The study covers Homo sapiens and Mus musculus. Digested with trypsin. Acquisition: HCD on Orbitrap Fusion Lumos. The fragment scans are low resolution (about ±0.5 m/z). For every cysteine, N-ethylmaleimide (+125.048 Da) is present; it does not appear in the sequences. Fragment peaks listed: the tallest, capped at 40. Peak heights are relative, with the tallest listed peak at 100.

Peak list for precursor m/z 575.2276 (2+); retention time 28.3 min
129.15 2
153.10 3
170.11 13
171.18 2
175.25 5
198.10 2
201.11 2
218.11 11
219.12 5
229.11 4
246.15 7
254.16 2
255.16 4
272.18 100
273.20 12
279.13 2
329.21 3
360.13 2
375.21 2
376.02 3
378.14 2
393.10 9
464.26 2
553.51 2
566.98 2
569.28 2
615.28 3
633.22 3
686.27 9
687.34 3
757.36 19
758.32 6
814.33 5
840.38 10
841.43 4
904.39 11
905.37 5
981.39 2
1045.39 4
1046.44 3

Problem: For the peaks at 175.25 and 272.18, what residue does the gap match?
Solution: The residue matching the gap of 96.93 is proline (P), residue mass 97.05.

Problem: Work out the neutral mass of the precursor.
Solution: First m/z − 1.00728, then × 2: 1148.441 Da.

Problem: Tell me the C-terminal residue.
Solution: The residue is arginine (R).

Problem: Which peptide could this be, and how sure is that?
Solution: NMM[Oxidation]AACDPR (confidence 99%)

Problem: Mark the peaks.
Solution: 175.25 y1; 218.11 a2; 229.11 b2-NH3; 246.15 b2; 254.16 y2-H2O; 255.16 y2-NH3; 272.18 y2; 375.21 b3-H2O; 376.02 b3-NH3; 393.10 b3; 464.26 b4; 615.28 y4; 686.27 y5; 687.34 y5 isotope; 757.36 y6; 758.32 y6 isotope; 904.39 y7; 905.37 y7 isotope

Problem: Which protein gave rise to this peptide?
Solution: Tubulin beta-3 chain (TUBB3, Q13509, Homo sapiens), residues 298 to 306 (shared; other genes: 10).

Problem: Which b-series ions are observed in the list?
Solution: b2, b3 and b4.

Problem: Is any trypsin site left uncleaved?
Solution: None were missed.